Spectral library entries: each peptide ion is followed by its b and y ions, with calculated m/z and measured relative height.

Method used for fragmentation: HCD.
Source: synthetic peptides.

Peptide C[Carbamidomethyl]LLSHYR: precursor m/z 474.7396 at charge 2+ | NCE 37
175.12 298 y1
274.12 255 b2
281.64 57 y4^2
338.18 368 y2
387.21 51 b3
475.24 175 y3
562.27 743 y4
675.36 999 y5
788.44 154 y6

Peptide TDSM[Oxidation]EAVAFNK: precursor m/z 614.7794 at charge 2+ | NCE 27
147.11 434 y1
217.08 615 b2
261.16 528 y2
408.22 434 y3
451.15 161 b4
479.26 999 y4
506.74 760 y9^2
578.33 486 y5
649.37 538 y6
778.41 528 y7
1012.48 541 y9

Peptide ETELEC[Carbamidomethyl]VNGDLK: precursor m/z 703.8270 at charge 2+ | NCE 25
147.11 76 y1
231.10 144 b2
260.20 114 y2
360.14 220 b3
375.22 54 y3
432.25 150 y4
473.22 97 b4
524.26 83 y9^2
546.29 437 y5
588.78 73 y10^2
602.27 36 b5
645.36 280 y6
805.39 999 y7
861.37 19 b7
934.43 911 y8
1047.51 463 y9
1176.56 281 y10

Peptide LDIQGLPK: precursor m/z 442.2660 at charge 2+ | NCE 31
147.11 199 y1
229.12 490 b2
244.17 999 y2
328.21 127 y6^2
342.20 52 b3
357.25 39 y3
414.27 404 y4
527.28 133 b5
542.33 395 y5
640.37 23 b6
655.41 749 y6
770.44 860 y7

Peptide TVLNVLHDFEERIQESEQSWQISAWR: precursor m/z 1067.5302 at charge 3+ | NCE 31
175.12 158 y1
201.12 541 b2
314.21 136 b3
428.25 420 b4
432.24 50 y3
519.27 130 y4
527.32 287 b5
632.35 81 y5
640.40 57 b6
727.38 64 b12^2
760.41 117 y6
777.46 84 b7
912.47 48 b15^2
946.49 100 y7
952.47 162 y15^2
1017.00 239 y16^2
1033.52 95 y8
1039.56 78 b9
1081.52 56 y17^2
1128.05 51 b19^2
1155.05 496 y18^2
1161.58 118 y9
1212.56 654 y19^2
1281.09 999 y20^2
1290.62 95 y10
1297.64 48 b11
1337.64 905 y21^2
1377.65 96 y11
1387.17 199 y22^2
1444.19 262 y23^2
1500.73 192 y24^2
1506.70 66 y12

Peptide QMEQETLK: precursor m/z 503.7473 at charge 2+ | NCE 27
147.11 446 y1
260.11 107 b2
260.20 249 y2
309.68 32 y5^2
361.24 408 y3
374.20 66 y6^2
389.15 127 b3
439.72 66 y7^2
490.29 548 y4
618.35 611 y5
747.39 999 y6
860.38 31 b7
878.43 201 y7

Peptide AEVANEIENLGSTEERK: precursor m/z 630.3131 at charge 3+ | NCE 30
147.11 118 y1
201.09 999 b2
300.16 308 b3
303.21 71 y2
371.19 68 b4
403.70 21 y7^2
432.26 50 y3
460.25 27 y8^2
517.27 75 y9^2
561.30 44 y4
581.79 183 y10^2
614.28 31 b6
638.33 318 y11^2
662.35 62 y5
702.85 224 y12^2
749.38 85 y6
759.87 549 y13^2
795.39 994 y14^2
806.40 433 y7
844.93 719 y15^2
909.45 42 y16^2
919.48 71 y8
1033.53 146 y9
1162.57 169 y10
1275.65 51 y11

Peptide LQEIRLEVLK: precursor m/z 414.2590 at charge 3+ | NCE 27
147.11 220 y1
242.15 129 b2
260.20 99 y2
301.20 3 y5^2
320.69 7 b5^2
359.27 43 y3
371.19 12 b3
379.25 27 y6^2
435.79 178 y7^2
441.76 19 b7^2
488.31 13 y4
500.31 914 y8^2
547.83 4 b9^2
564.34 999 y9^2
601.39 18 y5
640.38 8 b5
757.49 7 y6
870.58 16 y7
882.50 24 b7
981.57 119 b8
999.62 9 y8

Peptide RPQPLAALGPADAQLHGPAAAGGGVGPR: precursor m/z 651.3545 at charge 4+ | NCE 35
175.12 48 y1
240.14 95 b4^2
243.15 14 y5^2
254.16 68 b2
272.17 18 y2
296.68 62 b5^2
300.17 7 y7^2
329.19 87 y3
332.20 241 b6^2
367.72 216 b7^2
382.22 115 b3
424.26 37 b8^2
428.26 13 y4
452.77 64 b9^2
455.25 33 y11^2
479.27 12 b4
483.76 19 y12^2
485.28 40 y5
542.30 68 y6
552.29 215 y13^2
566.96 239 y19^3
585.97 25 y20^3
592.36 97 b5
599.33 240 y7
608.83 55 y14^2
663.39 374 b6
670.36 177 y8
672.86 45 y15^2
708.38 171 y16^2
734.43 999 b7
741.40 111 y9
765.89 231 y17^2
801.41 241 y18^2
812.44 43 y10
847.51 211 b8
849.94 404 y19^2
878.45 332 y20^2
904.54 342 b9
909.49 227 y11
931.51 14 b19^2
934.99 37 y21^2
966.51 427 y12
970.51 14 y22^2
1006.03 12 y23^2
1103.57 210 y13
1216.65 45 y14
1344.71 13 y15

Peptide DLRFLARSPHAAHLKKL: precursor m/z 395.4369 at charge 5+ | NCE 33
132.10 942 y1
193.11 99 b3^2
229.12 152 b2
251.19 263 y4^2
260.20 999 y2
306.53 25 y8^3
319.72 526 y5^2
320.52 37 b8^3
323.19 47 b5^2
338.88 40 y9^3
355.24 239 y6^2
385.22 865 b3
388.29 670 y3
390.76 787 y7^2
398.56 388 b10^3
419.92 43 y11^3
422.24 153 b11^3
436.76 536 b7^2
443.60 410 y12^3
445.91 78 b12^3
459.29 169 y8^2
480.27 480 b8^2
481.30 156 y13^3
491.60 85 b13^3
501.38 208 y4
528.80 441 b9^2
529.30 287 b14^3
532.29 387 b4
571.99 70 b15^3
582.35 67 y15^3
597.33 450 b10^2
632.85 221 b11^2
645.37 70 b5
668.37 525 b12^2
709.47 50 y6
716.41 62 b6
736.90 169 b13^2
780.51 41 y7
793.44 36 b14^2

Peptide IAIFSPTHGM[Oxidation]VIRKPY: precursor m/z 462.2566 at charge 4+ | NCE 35
182.08 105 y1
185.13 820 b2
279.13 472 y2
298.21 28 b3
308.18 26 y7^3
372.87 60 y9^3
388.24 13 y6^2
406.55 18 y10^3
407.23 96 y3
438.90 307 y11^3
462.75 16 b9^2
467.92 132 y12^3
490.27 86 y8^2
516.94 37 y13^3
554.63 16 y14^3
558.80 648 y9^2
563.33 171 y4
578.31 15 y15^3
609.33 250 y10^2
642.34 38 b12^2
657.85 999 y11^2
676.41 112 y5
701.37 754 y12^2
774.90 631 y13^2
922.52 50 y7
979.54 249 y8
1116.60 64 y9
1217.65 38 y10
1314.70 15 y11

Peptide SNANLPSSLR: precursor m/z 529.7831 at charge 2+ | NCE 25
175.12 21 y1
202.08 245 b2
273.12 107 b3
280.16 14 y5^2
288.20 11 y2
336.71 8 y6^2
375.24 13 y3
387.16 98 b4
393.73 1 y7^2
429.25 10 y8^2
462.27 48 y4
486.27 7 y9^2
500.25 188 b5
559.32 999 y5
597.30 3 b6
672.40 135 y6
684.33 1 b7
771.36 1 b8
786.45 172 y7
857.48 145 y8
884.45 2 b9
971.53 1 y9

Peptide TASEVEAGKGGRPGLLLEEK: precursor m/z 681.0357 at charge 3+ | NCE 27
147.11 175 y1
173.09 422 b2
276.16 207 y2
389.17 115 b4
572.29 81 b12^2
584.84 96 y11^2
677.40 260 y13^2
712.91 308 y14^2
777.44 713 y15^2
826.97 535 y16^2
883.48 134 b18^2
891.49 296 y17^2
935.01 999 y18^2